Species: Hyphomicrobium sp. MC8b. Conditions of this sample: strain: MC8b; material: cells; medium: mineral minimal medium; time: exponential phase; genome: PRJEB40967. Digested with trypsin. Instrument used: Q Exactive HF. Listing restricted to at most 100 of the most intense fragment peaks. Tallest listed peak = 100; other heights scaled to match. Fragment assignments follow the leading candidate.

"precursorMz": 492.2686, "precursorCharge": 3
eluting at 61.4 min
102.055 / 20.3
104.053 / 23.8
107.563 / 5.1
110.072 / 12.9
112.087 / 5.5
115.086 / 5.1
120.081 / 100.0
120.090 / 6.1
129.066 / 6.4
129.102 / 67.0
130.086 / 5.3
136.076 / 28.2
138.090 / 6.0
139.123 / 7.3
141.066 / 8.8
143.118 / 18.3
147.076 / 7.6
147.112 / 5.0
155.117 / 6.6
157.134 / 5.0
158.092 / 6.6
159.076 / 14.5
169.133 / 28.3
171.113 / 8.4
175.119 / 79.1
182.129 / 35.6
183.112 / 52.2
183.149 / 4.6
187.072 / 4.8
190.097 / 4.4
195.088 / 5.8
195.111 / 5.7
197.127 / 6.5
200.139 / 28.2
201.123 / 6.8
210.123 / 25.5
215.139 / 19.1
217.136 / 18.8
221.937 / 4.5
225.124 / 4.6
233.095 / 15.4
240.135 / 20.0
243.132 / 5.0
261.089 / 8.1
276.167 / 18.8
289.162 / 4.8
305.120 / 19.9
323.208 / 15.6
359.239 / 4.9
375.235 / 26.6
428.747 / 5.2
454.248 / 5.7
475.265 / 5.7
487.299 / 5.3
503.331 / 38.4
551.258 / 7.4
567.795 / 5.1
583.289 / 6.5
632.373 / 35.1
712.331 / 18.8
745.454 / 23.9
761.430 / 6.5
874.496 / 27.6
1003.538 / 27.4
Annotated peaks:
175.119,y1
276.167,y2
375.235,y3
503.331,y4
632.373,y5
745.454,y6
874.496,y7
1003.538,y8
567.795,y9++
158.092,y1-NH3
428.747,y7-H2O++
210.123,b2-H2O
323.208,b3-H2O
454.248,b4-H2O
583.289,b5-H2O
712.331,b6-H2O
200.139,a2
102.055,imm. E
104.053,imm. M
112.087,imm. R-NH3
Suggested sequence: QVLMEELEKVTR, 0.99
Modifications: none; Monoisotopic mass: 1473.7861 Da; Precursor mass error: -1.5 ppm; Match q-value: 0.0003; From protein: Signal recognition particle receptor FtsY (ftsY, A0A1I7NSS8)